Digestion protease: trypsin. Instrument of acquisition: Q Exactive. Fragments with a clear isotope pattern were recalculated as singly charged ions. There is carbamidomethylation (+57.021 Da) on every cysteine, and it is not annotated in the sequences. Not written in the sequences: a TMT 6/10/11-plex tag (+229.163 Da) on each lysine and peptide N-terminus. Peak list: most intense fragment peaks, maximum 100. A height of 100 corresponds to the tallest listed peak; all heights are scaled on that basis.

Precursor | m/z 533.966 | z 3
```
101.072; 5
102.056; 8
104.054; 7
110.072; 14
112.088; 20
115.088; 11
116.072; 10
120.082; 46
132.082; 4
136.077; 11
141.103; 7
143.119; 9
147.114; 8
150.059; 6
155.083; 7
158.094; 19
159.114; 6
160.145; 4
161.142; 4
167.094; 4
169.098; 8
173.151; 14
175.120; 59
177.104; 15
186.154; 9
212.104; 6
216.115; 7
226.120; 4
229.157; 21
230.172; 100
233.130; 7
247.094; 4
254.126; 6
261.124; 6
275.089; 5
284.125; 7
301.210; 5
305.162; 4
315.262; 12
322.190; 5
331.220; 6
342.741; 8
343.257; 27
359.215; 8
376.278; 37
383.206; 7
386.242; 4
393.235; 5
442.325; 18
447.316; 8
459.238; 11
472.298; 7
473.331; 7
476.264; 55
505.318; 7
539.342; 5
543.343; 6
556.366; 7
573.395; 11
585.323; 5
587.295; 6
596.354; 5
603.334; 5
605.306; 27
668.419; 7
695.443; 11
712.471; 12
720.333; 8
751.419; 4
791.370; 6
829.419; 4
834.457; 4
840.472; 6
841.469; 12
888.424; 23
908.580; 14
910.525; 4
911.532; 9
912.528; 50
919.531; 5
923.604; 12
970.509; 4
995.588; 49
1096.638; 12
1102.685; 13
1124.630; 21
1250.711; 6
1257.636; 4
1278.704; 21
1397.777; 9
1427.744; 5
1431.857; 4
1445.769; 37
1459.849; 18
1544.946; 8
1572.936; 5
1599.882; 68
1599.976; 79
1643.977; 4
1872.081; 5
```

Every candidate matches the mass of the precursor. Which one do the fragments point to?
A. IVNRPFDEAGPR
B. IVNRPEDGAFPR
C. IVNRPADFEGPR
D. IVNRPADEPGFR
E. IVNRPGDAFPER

D

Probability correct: 99%
Fragment matches: {"102.056": "imm. E", "112.088": "imm. R-NH3", "120.082": "imm. F", "158.094": "y1-NH3+", "175.120": "y1+", "230.172": "cleaved tag", "284.125": "internal-PAD", "305.162": "y2-NH3+", "315.262": "a1+", "322.190": "y2+", "343.257": "b1+", "442.325": "b2+", "459.238": "y4-NH3+", "476.264": "y4+", "539.342": "b3-NH3+", "556.366": "b3+", "587.295": "y5-H2O+", "605.306": "y5+", "695.443": "b4-NH3+", "712.471": "b4+", "720.333": "y6+", "791.370": "y7+", "888.424": "y8+", "995.588": "b7+", "1096.638": "a8+", "1124.630": "b8+", "1250.711": "a10+", "1257.636": "y11+", "1278.704": "b10+", "1599.882": "p+"}